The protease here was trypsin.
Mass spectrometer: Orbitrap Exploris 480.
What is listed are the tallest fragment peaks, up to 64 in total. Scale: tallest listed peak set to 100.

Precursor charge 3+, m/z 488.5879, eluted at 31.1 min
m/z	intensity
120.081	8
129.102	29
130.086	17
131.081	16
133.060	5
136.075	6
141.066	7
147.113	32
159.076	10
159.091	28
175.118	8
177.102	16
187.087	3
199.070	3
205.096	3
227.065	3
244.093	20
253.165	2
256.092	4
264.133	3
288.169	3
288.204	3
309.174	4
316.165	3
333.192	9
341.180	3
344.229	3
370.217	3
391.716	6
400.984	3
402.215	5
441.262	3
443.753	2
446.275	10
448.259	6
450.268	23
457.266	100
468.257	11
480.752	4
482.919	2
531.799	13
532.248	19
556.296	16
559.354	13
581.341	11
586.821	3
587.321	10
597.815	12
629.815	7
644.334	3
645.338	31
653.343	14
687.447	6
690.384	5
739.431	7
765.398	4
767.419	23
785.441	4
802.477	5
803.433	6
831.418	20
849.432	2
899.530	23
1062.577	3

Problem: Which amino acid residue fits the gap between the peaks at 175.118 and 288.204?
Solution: Observed 113.086, residue mass 113.084, matched to leucine or isoleucine (L/I).

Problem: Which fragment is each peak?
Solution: y1 +R = 175.118; y2 +I = 288.204; y5 +ASI = 559.354; y6 +K = 687.447; y6 2+ = 344.229; y7 +D = 802.477; y8 +P = 899.530; y8 2+ = 450.268; y9 2+ +Y = 531.799; y11 2+ +DQ = 653.343; b2 +GT = 159.076; y8-H2O 2+ = 441.262; y10-H2O 2+ = 586.821; y10-NH3 2+ = 587.321; y11-H2O 2+ = 644.334; b2-H2O = 141.066; b3-H2O = 256.092; a2 = 131.081; PDK internal = 341.180; Y immonium = 136.075

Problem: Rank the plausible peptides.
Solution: GTDQYPDKASIIR, almost certain

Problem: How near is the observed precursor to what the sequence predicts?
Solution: The mass error is +0.2 ppm, as the calculated m/z is 488.5878.

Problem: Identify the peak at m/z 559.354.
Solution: That peak, m/z 559.354, is y5: the last 5 residues (ASIIR), charge 1+.

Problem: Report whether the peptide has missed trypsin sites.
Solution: 1, located after K8.

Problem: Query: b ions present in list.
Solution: b2.